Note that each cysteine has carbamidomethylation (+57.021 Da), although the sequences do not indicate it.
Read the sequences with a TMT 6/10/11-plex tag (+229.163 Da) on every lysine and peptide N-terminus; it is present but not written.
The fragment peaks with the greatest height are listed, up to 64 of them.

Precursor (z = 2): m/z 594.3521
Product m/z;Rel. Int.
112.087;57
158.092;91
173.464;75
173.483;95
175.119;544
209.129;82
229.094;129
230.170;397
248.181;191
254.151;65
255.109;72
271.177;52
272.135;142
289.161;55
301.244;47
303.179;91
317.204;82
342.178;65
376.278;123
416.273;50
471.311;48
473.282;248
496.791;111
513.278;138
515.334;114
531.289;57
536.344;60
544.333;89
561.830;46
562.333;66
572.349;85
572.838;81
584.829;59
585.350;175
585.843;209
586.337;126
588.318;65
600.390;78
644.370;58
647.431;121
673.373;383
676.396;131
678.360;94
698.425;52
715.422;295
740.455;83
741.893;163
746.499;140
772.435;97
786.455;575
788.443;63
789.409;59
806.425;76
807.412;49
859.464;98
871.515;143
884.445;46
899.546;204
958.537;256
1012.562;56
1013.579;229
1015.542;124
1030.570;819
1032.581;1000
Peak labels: y1 +R = 175.12, y2 +N = 289.16, y4 +LI = 515.33, y5 +E = 644.37, y6 +Q = 772.44, y7 +V = 871.52, b1 +S = 317.20, b2 +V = 416.27, b3 +Q = 544.33, b4 +E = 673.37, b5 +L = 786.46, b6 +I = 899.55, b7 +N = 1013.58, y1-NH3 = 158.09, y2-NH3 = 272.14, prec-H2O++ = 585.35, prec-NH3++ = 585.84, immonium R-NH3 = 112.09, cleaved tag = 230.17
Proposed peptide: SVQELINR 0.99
Formula: C48[13C]4H91N14[15N]O16; Precursor mass error: +2.0 ppm; Cleavages seen: 7 of 7; Precursor neutral mass: 1186.690 Da; Residues whose order the peaks leave open: none

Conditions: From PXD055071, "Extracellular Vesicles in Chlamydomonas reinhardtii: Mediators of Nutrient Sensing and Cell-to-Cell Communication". Biological source: Chlamydomonas reinhardtii. The study examines extracellular vesicles released by the green microalga Chlamydomonas reinhardtii at different growth stages and under nitrogen depletion. EV proteomes were compared across logarithmic growth, nitrogen depletion and plateau (stationary) stage cultures, each in triplicate. Cells grown in TAP or nitrogen-free TAP under continuous light at 25 °C; extracellular vesicles isolated from culture medium and proteins analysed by LC-MS/MS on an Orbitrap Fusion. Sample details: material: extracellular vesicles from culture medium. Digested with trypsin. Note that the data were acquired on Orbitrap Fusion with HCD fragmentation.